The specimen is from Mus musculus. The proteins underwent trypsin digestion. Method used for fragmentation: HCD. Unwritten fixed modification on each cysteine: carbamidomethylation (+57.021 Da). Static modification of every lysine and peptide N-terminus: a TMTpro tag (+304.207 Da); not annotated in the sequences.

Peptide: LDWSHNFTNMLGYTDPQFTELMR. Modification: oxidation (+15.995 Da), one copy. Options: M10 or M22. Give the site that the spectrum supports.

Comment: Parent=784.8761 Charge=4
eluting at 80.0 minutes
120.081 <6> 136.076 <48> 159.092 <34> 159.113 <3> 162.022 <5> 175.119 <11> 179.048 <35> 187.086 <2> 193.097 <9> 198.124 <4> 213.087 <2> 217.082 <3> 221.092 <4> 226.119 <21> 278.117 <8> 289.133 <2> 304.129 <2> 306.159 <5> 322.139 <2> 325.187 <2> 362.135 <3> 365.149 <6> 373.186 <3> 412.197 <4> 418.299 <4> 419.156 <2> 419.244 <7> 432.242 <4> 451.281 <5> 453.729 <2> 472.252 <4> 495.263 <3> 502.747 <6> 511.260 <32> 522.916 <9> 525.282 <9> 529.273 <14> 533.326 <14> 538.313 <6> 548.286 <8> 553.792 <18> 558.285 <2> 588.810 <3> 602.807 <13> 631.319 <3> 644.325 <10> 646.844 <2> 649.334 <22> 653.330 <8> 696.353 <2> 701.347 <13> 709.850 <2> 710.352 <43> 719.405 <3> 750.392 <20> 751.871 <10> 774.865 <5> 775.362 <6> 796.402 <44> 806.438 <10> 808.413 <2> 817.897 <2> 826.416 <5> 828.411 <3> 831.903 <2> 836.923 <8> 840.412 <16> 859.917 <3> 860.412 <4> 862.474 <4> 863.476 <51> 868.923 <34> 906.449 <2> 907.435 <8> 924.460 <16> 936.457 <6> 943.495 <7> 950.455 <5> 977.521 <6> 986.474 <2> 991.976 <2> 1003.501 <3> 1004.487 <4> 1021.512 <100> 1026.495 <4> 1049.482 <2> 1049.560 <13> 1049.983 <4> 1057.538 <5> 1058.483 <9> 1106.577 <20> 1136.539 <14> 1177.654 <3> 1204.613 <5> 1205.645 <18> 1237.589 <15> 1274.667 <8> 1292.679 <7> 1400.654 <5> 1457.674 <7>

The location is M10: LDWSHNFTNM[Oxidation]LGYTDPQFTELMR. A modification at M10 accounts for y6 at 796.402, b12(2+) at 868.923 and y8 at 1021.512, whereas one at M22 does not.

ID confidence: confident, 99%
Fragment annotation:
imm. F 120.081
imm. Y 136.076
imm. W 159.092
y1 175.119
internal GY-28 193.097
internal PQ-28 198.124
internal DP 213.087
internal TD 217.082
internal GY 221.092
internal PQ 226.119
y2-17 289.133
internal GYT-18 304.129
y2 306.159
internal GYT 322.139
internal PQF 373.186
b1 418.299
y3 419.244
y7-18(2+) 453.729
b5(2+) 472.252
y8-17(2+) 502.747
y8(2+) 511.260
b6(2+) 529.273
b2 533.326
y4 548.286
b7(2+) 602.807
y5-18 631.319
b8-18(2+) 644.325
y5 649.334
b8(2+) 653.330
b9-18(2+) 701.347
b9(2+) 710.352
b3 719.405
b10-18(2+) 774.865
b10-17(2+) 775.362
y6 796.402
b4 806.438
b11-17(2+) 831.903
b11(2+) 840.412
b12-18(2+) 859.917
b12-17(2+) 860.412
b12(2+) 868.923
y7-18 906.449
y7-17 907.435
y7 924.460
b5 943.495
b13(2+) 950.455
b14-18(2+) 991.976
y8-18 1003.501
y8-17 1004.487
y8 1021.512
b15-18(2+) 1049.482
b15-17(2+) 1049.983
b6 1057.538
b15(2+) 1058.483
y9 1136.539
b7 1204.613
y10 1237.589
y11 1400.654
y12 1457.674